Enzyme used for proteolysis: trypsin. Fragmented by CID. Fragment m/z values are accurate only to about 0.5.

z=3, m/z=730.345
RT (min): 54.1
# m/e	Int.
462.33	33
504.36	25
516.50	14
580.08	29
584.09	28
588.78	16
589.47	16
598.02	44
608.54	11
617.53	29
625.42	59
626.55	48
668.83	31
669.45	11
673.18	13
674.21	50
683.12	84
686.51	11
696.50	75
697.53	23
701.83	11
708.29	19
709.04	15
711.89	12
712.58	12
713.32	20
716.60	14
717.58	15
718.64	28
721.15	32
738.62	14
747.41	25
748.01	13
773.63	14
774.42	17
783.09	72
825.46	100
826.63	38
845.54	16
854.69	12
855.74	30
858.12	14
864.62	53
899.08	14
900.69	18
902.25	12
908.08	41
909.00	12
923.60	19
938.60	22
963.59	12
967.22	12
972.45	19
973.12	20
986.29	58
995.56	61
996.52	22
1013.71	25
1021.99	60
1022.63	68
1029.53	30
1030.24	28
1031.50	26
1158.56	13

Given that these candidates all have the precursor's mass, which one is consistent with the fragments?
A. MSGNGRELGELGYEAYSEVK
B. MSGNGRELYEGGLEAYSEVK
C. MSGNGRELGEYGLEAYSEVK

MSGNGRELGEYGLEAYSEVK, listed as C. A count of matched b and y ions gives 21 for A, 21 for B and 25 for C.

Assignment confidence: 99%
Matched peaks:
825.46 y7
683.12 b13(2+)
696.50 y6
783.09 b15(2+)
995.56 y9
1021.99 b19(2+)
625.42 y5
986.29 y18(2+)
864.62 b16(2+)
598.02 b11(2+)
908.08 b17(2+)
826.63 y7 isotope
462.33 y4
1029.53 y19(2+)
580.08 y10(2+)
617.53 b12-H2O(2+)
1031.50 b10
747.41 b14(2+)
697.53 y6 isotope
938.60 y8
996.52 y9 isotope
972.45 b18(2+)
900.69 y16(2+)
845.54 b8
516.50 b10(2+)
899.08 b17-H2O(2+)
1158.56 y10
673.18 y12(2+)
963.59 b18-H2O(2+)